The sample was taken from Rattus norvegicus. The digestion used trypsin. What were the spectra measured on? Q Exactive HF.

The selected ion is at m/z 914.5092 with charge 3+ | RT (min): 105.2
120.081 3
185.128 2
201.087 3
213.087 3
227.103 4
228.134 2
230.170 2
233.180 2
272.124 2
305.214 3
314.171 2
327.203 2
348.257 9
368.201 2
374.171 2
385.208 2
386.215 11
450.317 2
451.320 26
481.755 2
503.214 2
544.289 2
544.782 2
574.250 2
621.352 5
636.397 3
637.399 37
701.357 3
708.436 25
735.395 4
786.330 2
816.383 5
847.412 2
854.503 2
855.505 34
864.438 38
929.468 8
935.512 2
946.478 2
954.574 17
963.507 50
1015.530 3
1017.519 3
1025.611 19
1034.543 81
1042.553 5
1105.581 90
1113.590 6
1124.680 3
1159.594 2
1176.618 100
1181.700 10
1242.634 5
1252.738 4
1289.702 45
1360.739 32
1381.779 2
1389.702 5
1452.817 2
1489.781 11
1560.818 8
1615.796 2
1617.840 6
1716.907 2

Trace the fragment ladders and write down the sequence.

Charge 3+ and m/z 914.5092 put the neutral mass of the precursor at 2740.506 Da.

y ions: C-terminus first, starting mass water plus a proton (19.018):
y1 451.320: +432.302 = K(+304.21)
y2 637.399: +186.079 = W
y3 708.436: +71.037 = A
y4 855.505: +147.069 = F
y5 954.574: +99.069 = V
y6 1025.611: +71.037 = A
y7 1124.680: +99.069 = V
y8 1181.700: +57.020 = G
y9 1252.738: +71.038 = A
y10 1381.779: +129.041 = E
y11 1452.817: +71.038 = A
From the last y ion to the whole peptide (MH+): 1288.70 = a gap, not read here

b series, read from the N-terminus, beginning at a proton (1.007):
b? 621.352: +620.345 = possibly C(+57.02) + R, after taking off the terminal +304.21 (order not shown)
b? 735.395: +114.043 = N
b? 864.438: +129.043 = E
b? 963.507: +99.069 = V
b? 1034.543: +71.036 = A
b? 1105.581: +71.038 = A
b? 1176.618: +71.037 = A
b? 1289.702: +113.084 = L/I
b? 1360.739: +71.037 = A
b? 1489.781: +129.042 = E
b? 1560.818: +71.037 = A
b? 1617.840: +57.022 = G
b? 1716.907: +99.067 = V

Putting the steps together: <gap 620.345>NEVAAALAEAGVAVFAWK[+304.2071]. This is not a full sequence. I and L are not distinguished.

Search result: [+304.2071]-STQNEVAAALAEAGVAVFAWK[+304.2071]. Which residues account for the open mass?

620.345 Da is [+304.2071]-STQ, whose residues add up to 620.345.
The peptide's calculated mass is 2740.505 Da.

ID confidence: very strong, 99%
Peak identities: {"120.081": "F immonium", "185.128": "internal-AL", "201.087": "internal-AE", "228.134": "internal-AGV", "272.124": "internal-AEA", "305.214": "tag ion", "314.171": "internal-LAE", "327.203": "internal-AAAL", "385.208": "internal-ALAE", "451.320": "y(1)", "621.352": "b(3)", "637.399": "y(2)", "708.436": "y(3)", "735.395": "b(4)", "847.412": "b(5)-NH3", "855.505": "y(4)", "864.438": "b(5)", "935.512": "a(6)", "946.478": "b(6)-NH3", "954.574": "y(5)", "963.507": "b(6)", "1017.519": "b(7)-NH3", "1025.611": "y(6)", "1034.543": "b(7)", "1105.581": "b(8)", "1124.680": "y(7)", "1159.594": "b(9)-NH3", "1176.618": "b(9)", "1181.700": "y(8)", "1252.738": "y(9)", "1289.702": "b(10)", "1360.739": "b(11)", "1381.779": "y(10)", "1452.817": "y(11)", "1489.781": "b(12)", "1560.818": "b(13)", "1617.840": "b(14)", "1716.907": "b(15)"}